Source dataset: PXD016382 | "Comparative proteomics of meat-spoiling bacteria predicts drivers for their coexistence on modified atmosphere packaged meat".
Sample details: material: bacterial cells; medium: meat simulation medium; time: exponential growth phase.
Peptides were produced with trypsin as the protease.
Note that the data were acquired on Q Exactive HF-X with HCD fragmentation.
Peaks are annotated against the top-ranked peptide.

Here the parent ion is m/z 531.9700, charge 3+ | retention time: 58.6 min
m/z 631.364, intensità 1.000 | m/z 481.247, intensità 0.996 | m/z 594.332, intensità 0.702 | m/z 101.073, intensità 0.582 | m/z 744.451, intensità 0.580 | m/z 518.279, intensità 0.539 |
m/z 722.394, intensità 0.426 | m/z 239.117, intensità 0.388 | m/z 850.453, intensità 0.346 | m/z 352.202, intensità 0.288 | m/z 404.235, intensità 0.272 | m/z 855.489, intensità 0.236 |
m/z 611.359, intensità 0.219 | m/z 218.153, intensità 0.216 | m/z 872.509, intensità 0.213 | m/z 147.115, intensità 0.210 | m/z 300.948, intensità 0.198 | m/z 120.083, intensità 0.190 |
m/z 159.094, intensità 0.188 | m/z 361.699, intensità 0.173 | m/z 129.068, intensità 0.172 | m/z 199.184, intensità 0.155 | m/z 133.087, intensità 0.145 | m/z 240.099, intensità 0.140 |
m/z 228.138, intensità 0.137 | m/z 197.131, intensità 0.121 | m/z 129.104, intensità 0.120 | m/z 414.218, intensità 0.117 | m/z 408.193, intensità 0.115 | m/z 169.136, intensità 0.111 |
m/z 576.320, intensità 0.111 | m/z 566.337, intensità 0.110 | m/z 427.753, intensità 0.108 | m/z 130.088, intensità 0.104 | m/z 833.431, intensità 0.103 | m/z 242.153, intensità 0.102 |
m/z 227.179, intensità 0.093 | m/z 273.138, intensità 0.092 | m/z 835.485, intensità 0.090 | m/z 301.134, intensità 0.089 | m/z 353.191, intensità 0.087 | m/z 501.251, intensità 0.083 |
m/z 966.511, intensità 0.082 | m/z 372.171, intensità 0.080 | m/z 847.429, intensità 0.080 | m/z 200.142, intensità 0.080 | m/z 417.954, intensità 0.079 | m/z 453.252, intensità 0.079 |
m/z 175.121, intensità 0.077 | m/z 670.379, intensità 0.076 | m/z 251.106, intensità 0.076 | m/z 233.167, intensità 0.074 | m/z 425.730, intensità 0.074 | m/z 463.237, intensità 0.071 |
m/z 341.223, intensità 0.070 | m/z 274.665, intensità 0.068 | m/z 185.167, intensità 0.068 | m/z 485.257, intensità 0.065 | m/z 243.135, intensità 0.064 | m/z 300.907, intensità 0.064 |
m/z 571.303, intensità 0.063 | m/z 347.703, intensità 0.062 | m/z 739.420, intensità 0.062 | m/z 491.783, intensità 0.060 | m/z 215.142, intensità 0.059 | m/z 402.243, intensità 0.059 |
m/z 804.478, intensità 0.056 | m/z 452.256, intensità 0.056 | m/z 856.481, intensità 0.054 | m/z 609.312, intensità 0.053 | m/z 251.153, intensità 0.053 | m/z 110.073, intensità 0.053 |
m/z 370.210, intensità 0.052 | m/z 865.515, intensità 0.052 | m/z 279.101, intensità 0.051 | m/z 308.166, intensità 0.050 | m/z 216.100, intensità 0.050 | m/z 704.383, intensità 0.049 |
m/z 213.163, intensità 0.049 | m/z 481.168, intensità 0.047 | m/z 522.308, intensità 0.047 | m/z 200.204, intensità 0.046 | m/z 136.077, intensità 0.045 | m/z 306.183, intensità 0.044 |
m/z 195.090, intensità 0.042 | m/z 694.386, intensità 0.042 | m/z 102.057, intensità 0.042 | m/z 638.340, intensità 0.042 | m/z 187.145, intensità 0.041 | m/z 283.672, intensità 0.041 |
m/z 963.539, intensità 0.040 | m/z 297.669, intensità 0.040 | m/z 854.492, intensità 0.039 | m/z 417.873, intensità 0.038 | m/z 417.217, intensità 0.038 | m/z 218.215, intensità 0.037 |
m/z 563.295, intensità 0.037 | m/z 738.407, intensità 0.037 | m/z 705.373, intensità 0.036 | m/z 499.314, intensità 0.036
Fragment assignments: 101.073 [imm. Q]; 102.057 [imm. E]; 110.073 [imm. H]; 129.104 [y1-H2O]; 130.088 [y1-NH3]; 147.115 [y1]; 159.094 [imm. W]; 199.184 [int. LL-CO]; 200.142 [y2-H2O]; 215.142 [int. LE-CO]; 218.153 [y2]; 227.179 [int. LL]; 228.138 [int. LN]; 239.117 [b2]; 242.153 [int. LQ]; 243.135 [int. LE]; 251.153 [int. HL]; 273.138 [int. NW-CO]; 297.669 [b5^2]; 301.134 [int. NW]; 341.223 [int. LLN]; 352.202 [b3]; 353.191 [b6-NH3^2]; 361.699 [b6^2]; 372.171 [int. NWA]; 404.235 [y3]; 414.218 [int. LNW]; 417.217 [b7-NH3^2]; 425.730 [b7^2]; 453.252 [a4]; 463.237 [b4-H2O]; 481.247 [b4]; 485.257 [int. LNWA]; 501.251 [y4-NH3]; 518.279 [y4]; 566.337 [a5]; 576.320 [b5-H2O]; 594.332 [b5]; 631.364 [y5]; 704.383 [b6-H2O]; 705.373 [b6-NH3]; 722.394 [b6]; 738.407 [y12-NH3^2]; 744.451 [y6]; 833.431 [b7-NH3]; 850.453 [b7]; 855.489 [y7-NH3]; 872.509 [y7]; 963.539 [b8]
Top candidate: THLELQQLLNWAK
Reliability: 99%
PTMs: none
Molecular formula: C73H116N20O20
Precursor error: +13.0 ppm
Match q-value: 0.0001
Source protein: UDP-N-acetylenolpyruvoylglucosamine reductase (murB, A0A9Q3XTQ2)
Position in protein: 34-46
Taxon: Leuconostoc gasicomitatum
Observed mass: 1592.888 Da
Order not shown by the fragments: T1-H2